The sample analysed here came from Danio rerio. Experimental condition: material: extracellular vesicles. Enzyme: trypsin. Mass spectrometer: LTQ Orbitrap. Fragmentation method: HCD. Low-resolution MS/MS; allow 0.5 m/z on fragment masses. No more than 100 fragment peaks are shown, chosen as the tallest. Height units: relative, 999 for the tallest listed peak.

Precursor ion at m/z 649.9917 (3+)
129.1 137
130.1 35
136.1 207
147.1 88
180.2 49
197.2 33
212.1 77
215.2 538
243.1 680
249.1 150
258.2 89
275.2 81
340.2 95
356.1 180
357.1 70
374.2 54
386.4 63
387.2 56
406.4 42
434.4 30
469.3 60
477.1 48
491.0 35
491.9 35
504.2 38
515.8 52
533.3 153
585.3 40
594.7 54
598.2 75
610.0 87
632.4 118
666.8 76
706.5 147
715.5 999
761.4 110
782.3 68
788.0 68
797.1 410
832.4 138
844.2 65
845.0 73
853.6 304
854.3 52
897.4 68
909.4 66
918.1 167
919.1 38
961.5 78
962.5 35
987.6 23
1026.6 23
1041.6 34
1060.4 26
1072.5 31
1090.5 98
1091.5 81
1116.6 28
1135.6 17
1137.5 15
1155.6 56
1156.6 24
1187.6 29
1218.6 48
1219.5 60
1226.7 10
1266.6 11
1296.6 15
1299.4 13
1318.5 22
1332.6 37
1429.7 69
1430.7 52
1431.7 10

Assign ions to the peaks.
y1 = 147.1 | y2 = 275.2 | y4 = 533.3 | y6 = 761.4 | y7 = 832.4 | y8 = 961.5 | y9 = 1090.5 | y10 = 1218.6 | y10^2 = 610.0 | y11 = 1332.6 | y11^2 = 666.8 | y12 = 1429.7 | y12^2 = 715.5 | y13^2 = 797.1 | y14^2 = 853.6 | y15^2 = 918.1 | b2 = 243.1 | b3 = 356.1 | b8 = 987.6 | b9 = 1116.6 | b10 = 1187.6 | y1-H2O = 129.1 | y2-NH3 = 258.2 | y12-H2O^2 = 706.5 | y13-H2O^2 = 788.0 | b10-H2O^2 = 585.3 | a2 = 215.2 | Y immonium = 136.1 | y8 iso1 = 962.5 | y9 iso1 = 1091.5 | y12 iso1 = 1430.7

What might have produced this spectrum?
LELYPNKEEAIDEEQK (confident)

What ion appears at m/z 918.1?
m/z 918.1 is y15^2: the last 15 residues (ELYPNKEEAIDEEQK), charge 2+.

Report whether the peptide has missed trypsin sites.
1, namely after K7.

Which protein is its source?
Transmembrane 9 superfamily member (tm9sf4, F1Q4U1), residues 148 to 163.

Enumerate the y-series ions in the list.
y1, y2, y4, y6, y7, y8, y9, y10, y11, y12, y13, y14 and y15.